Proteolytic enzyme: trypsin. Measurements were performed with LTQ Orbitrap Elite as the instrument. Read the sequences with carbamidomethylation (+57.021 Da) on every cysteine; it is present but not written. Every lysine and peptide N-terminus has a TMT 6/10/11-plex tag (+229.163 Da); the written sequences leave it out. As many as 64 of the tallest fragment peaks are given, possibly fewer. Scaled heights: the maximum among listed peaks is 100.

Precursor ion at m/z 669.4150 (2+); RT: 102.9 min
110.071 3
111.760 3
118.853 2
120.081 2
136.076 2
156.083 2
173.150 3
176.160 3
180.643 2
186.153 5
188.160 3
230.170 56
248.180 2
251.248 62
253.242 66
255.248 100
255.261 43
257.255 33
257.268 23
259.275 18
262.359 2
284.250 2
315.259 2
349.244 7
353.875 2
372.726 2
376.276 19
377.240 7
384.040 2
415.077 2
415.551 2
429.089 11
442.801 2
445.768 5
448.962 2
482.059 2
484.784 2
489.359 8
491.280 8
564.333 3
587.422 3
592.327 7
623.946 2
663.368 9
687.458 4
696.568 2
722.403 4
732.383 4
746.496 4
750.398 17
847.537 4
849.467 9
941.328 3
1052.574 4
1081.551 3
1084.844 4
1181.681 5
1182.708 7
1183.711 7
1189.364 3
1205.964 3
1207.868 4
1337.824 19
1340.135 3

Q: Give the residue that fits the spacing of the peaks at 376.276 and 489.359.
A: Gap of 113.083 observed, consistent with residue mass 113.084 for leucine or isoleucine (L/I).

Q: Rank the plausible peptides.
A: FNTASVIK 99%

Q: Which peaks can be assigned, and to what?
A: 120.081 immonium F; 230.170 intact tag; 349.244 a1+; 376.276 y1+; 377.240 b1+; 489.359 y2+; 491.280 b2+; 564.333 a3+; 592.327 b3+; 663.368 b4+; 722.403 a5+; 732.383 b5-H2O+; 746.496 y5+; 750.398 b5+; 847.537 y6+; 849.467 b6+; 1337.824 precursor+